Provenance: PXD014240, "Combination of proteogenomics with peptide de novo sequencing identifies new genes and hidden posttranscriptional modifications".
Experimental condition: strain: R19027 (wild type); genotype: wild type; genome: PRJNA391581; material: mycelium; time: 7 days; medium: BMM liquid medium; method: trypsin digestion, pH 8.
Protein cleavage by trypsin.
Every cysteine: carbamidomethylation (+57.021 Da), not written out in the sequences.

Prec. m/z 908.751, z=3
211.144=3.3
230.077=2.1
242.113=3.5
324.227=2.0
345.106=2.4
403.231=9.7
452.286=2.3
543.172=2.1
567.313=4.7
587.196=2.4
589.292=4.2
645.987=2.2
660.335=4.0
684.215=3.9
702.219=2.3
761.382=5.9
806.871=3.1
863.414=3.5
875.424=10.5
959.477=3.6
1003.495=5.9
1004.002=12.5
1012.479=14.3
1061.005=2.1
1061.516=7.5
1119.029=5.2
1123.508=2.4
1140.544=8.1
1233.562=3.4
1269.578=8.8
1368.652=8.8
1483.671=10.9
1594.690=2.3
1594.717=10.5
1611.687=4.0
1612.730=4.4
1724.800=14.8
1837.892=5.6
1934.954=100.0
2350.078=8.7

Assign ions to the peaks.
mz,ion
403.231,y3 +VER
589.292,y5 +AD
660.335,y6 +A
761.382,y7 +T
875.424,y8 +N
1012.479,y9 +H
1140.544,y10 +Q
1269.578,y11 +E
1368.652,y12 +V
1483.671,y13 +D
1724.800,y15 +LQ
1837.892,y16 +L
1934.954,y17 +P
1003.495,y18(2+) +A
1061.005,y19(2+) +D
2350.078,y21 +ND
1123.508,y10-NH3
1594.717,y14-NH3
959.477,y17-NH3(2+)
242.113,b3-H2O
587.196,b6-NH3
702.219,b7-NH3
211.144,int(PL)
230.077,int(DN)
324.227,int(PLL)
345.106,int(DND)
452.286,int(PLLQ)
567.313,int(PLLQD)
1004.002,y18(2+) iso1

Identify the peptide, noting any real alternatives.
#1 ASTDNDDAPLLQDVEQHNTAADVER (confident, 99%)

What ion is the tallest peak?
Ion y17 is the peak at m/z 1934.954: the last 17 residues (PLLQDVEQHNTAADVER), charge 1+.

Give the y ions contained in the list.
y3, y5, y6, y7, y8, y9, y10, y11, y12, y13, y15, y16, y17, y18, y19 and y21.